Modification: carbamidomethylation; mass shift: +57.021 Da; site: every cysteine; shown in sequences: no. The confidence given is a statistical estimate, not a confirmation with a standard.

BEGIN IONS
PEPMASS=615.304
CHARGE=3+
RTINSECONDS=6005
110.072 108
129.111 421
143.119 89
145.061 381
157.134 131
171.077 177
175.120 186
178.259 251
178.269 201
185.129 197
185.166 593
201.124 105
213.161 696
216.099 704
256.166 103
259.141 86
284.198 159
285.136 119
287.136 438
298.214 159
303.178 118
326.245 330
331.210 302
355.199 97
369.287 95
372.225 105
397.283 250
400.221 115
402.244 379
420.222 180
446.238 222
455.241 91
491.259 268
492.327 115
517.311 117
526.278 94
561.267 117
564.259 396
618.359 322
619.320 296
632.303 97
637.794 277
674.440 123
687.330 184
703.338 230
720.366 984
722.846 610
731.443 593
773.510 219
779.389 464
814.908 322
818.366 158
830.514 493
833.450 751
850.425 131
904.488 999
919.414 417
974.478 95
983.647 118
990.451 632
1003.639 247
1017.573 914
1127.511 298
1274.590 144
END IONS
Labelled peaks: y1 +R = 175.12 | y3 +GV = 331.21 | y4 +D = 446.24 | y5 +D = 561.27 | y6 +A = 632.30 | y7 +A = 703.34 | y8 +D = 818.37 | y9 +T = 919.41 | y10 +A = 990.45 | y11 +H = 1127.51 | y11 2+ = 564.26 | y12 +F = 1274.59 | y12 2+ = 637.79 | y13 2+ +V = 687.33 | y14 2+ +A = 722.85 | y15 2+ +L = 779.39 | y16 2+ +A = 814.91 | y17 2+ +A = 850.43 | b2 +SG = 145.06 | b3 +A = 216.10 | b4 +A = 287.14 | b5 +L = 400.22 | a4 = 259.14 | a5 = 372.23 | internal AAL = 256.17 | internal LAV = 284.20 | internal AVFH = 455.24 | imm(H) = 110.07
Top candidate: SGAALAVFHATDAADDGVR, probability 0.99
Modifications: none; Chemical formula: C78H122N24O28; Backbone bonds with an ion: 16 of 18; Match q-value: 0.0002; Neutral mass: 1842.890 Da; Residues whose order the peaks leave open: S1-G2, G17-V18

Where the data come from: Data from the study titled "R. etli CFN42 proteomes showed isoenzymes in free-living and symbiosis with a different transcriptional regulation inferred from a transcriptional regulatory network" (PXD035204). Origin (species): Rhizobium etli CFN 42. Sample details: strain: CFN42; material: bacteroids from root nodules; setting: symbiosis with Phaseolus vulgaris; time: 18 days post-inoculation. For digestion, trypsin was used. Instrument: LTQ, HCD.